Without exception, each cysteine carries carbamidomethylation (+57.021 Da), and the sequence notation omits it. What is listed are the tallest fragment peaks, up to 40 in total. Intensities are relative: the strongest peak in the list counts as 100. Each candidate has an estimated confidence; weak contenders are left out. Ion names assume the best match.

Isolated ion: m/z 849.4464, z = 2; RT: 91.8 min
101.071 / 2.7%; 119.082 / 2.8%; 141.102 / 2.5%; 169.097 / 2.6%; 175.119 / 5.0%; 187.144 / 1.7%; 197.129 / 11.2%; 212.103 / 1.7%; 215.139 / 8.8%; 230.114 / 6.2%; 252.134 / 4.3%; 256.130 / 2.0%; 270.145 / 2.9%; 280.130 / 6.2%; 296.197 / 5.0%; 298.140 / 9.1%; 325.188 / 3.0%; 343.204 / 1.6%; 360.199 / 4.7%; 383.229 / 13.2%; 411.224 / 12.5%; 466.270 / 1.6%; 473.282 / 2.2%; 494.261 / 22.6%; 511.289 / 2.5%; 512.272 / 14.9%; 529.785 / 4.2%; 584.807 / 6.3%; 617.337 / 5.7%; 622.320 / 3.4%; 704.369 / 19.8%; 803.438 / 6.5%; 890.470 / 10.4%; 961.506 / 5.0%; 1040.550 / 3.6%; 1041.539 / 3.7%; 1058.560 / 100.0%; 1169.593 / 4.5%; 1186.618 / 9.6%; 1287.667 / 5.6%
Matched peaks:
- 175.119: y1 +R
- 360.199: y3 +GQ
- 473.282: y4 +L
- 617.337: y6 +GS
- 704.369: y7 +S
- 803.438: y8 +V
- 890.470: y9 +S
- 961.506: y10 +A
- 1058.560: y11 +P
- 529.785: y11^2
- 1186.618: y12 +Q
- 1287.667: y13 +T
- 298.140: b3 +(-17.03)-QSV
- 411.224: b4 +L
- 512.272: b5 +T
- 1040.550: y11-H2O
- 1041.539: y11-NH3
- 1169.593: y12-NH3
- 584.807: y12-H2O^2
- 280.130: b3-H2O
- 494.261: b5-H2O
- 622.320: b6-H2O
- 270.145: a3
- 383.229: a4
- 141.102: int(PA-CO)
- 169.097: int(PA)
- 187.144: int(LT-CO)
- 197.129: int(LT-H2O)
- 212.103: int(TQ-H2O)
- 215.139: int(LT)
- 230.114: int(TQ)
- 256.130: int(PAS)
- 101.071: Q immonium
Potential peptides:
#1 (-17.03)-QSVLTQPASVSGSLGQR [near certain]
Monoisotopic mass: 1696.8744 Da | Precursor mass error: +2.3 ppm | Bond coverage: 12 of 16 | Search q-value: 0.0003

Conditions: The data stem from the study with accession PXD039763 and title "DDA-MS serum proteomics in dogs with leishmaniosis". The sample is from Canis lupus familiaris. Experimental condition: material: serum; extract: SCX elution 100 mM NH4HCO3. Proteolysis was carried out with trypsin. Spectra were acquired on Q Exactive.